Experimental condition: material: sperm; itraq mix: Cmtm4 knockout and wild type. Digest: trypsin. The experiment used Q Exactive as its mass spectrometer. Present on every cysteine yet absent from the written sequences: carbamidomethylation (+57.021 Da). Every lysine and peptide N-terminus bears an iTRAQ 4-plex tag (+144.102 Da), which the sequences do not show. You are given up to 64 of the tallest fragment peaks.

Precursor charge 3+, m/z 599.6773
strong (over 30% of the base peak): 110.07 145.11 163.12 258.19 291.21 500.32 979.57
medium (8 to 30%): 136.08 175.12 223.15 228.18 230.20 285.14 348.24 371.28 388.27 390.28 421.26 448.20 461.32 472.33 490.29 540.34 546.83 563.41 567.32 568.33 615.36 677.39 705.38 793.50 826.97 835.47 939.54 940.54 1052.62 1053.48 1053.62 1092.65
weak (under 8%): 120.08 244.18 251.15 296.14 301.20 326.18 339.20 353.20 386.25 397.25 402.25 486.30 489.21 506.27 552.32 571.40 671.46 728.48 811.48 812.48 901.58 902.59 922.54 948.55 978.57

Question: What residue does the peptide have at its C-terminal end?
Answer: Lysine, symbol K.

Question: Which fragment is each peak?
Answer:
y1	291.21
y2	563.41
y4	793.50
y4 2+	397.25
y5	922.54
y6	979.57
y6 2+	490.29
y7	1092.65
y7 2+	546.83
y8 2+	615.36
b1	258.19
b2	421.26
b3	568.33
b4	705.38
b4 2+	353.20
a1	230.20
a4	677.39
int. HI-CO	223.15
int. HI	251.15
int. FH	285.14
int. EK	402.25
int. YFH	448.20
immonium H	110.07
immonium F	120.08
immonium Y	136.08
cleaved tag	145.11

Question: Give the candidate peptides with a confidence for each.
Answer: LYFHIGETEKK [0.99]